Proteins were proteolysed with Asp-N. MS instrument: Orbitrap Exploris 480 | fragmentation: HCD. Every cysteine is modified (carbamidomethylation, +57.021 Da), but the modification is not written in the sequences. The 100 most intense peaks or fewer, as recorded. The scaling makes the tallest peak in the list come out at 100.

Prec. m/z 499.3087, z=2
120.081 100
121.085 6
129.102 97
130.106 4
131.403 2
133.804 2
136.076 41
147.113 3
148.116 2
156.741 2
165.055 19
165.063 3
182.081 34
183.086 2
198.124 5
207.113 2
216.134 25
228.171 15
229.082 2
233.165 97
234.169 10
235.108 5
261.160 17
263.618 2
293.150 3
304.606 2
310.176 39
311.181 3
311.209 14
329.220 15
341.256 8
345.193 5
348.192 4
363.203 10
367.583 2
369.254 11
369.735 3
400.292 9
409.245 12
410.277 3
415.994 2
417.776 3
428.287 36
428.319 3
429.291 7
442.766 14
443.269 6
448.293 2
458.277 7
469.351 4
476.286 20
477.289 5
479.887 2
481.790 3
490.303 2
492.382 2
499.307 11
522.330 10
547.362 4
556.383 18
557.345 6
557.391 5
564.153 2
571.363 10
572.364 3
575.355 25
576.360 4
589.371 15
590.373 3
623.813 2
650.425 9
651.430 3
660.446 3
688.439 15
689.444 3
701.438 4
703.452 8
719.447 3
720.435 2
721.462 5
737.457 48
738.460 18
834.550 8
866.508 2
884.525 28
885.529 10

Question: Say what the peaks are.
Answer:
mz,ion
182.08,y1 +Y
310.18,y2 +K
409.25,y3 +V
522.33,y4 +L
650.43,y5 +K
737.46,y6 +S
884.53,y7 +F
442.77,y7^2+
261.16,b2 +LF
348.19,b3 +S
476.29,b4 +K
589.37,b5 +L
688.44,b6 +V
293.15,y2-NH3
719.45,y6-H2O
720.44,y6-NH3
866.51,y7-H2O
458.28,b4-H2O
571.36,b5-H2O
233.17,a2
448.29,a4
660.45,a6
490.30,precursor-H2O^2+
499.31,precursor^2+
198.12,internal SK-H2O
207.11,internal FS-CO
216.13,internal SK
228.17,internal VK
235.11,internal FS
311.21,internal SKL-H2O
329.22,internal SKL
341.26,internal KLV
345.19,internal FSK-H2O
363.20,internal FSK
428.29,internal SKLV
469.35,internal KLVK
120.08,imm. F
136.08,imm. Y
121.09,imm. F isotope
183.09,y1 isotope
234.17,a2 isotope
311.18,y2 isotope
429.29,internal SKLV isotope
443.27,y7^2+ isotope
477.29,b4 isotope
572.36,b5-H2O isotope
590.37,b5 isotope
651.43,y5 isotope
689.44,b6 isotope
738.46,y6 isotope
885.53,y7 isotope

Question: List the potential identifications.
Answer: LFSKLVKY
Confidence: 99%

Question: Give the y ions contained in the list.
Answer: y1, y2, y3, y4, y5, y6 and y7.